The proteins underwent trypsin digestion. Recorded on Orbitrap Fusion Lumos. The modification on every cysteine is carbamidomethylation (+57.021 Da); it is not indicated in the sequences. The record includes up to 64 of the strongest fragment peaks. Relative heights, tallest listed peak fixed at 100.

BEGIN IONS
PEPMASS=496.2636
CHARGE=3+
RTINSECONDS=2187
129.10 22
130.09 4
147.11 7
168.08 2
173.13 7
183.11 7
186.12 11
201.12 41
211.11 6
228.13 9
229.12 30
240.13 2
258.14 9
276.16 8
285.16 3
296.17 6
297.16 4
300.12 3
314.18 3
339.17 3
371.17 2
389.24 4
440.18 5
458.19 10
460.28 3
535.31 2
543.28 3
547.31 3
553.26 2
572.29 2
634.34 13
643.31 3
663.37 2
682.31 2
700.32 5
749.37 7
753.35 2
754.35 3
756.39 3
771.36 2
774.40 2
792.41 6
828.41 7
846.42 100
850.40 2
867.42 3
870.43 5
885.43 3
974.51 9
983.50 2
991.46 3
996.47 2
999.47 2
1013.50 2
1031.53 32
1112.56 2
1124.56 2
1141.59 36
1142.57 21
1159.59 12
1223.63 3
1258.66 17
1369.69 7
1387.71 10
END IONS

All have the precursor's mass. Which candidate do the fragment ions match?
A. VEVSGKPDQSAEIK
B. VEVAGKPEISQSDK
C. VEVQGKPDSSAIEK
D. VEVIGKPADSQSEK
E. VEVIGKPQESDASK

Pick C, VEVQGKPDSSAIEK.

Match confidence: 0.99
Identified fragments:
* 147.11 = y1
* 276.16 = y2
* 389.24 = y3
* 460.28 = y4
* 547.31 = y5
* 634.34 = y6
* 749.37 = y7
* 846.42 = y8
* 974.51 = y9
* 1031.53 = y10
* 1159.59 = y11
* 1258.66 = y12
* 1387.71 = y13
* 229.12 = b2
* 129.10 = y1-H2O
* 130.09 = y1-NH3
* 258.14 = y2-H2O
* 828.41 = y8-H2O
* 1141.59 = y11-H2O
* 1142.57 = y11-NH3
* 1369.69 = y13-H2O
* 211.11 = b2-H2O
* 201.12 = a2
* 186.12 = internal GK
* 228.13 = internal VQ
* 285.16 = internal VQG
* 300.12 = internal PDS
* 314.18 = internal QGK
* 458.19 = internal PDSSA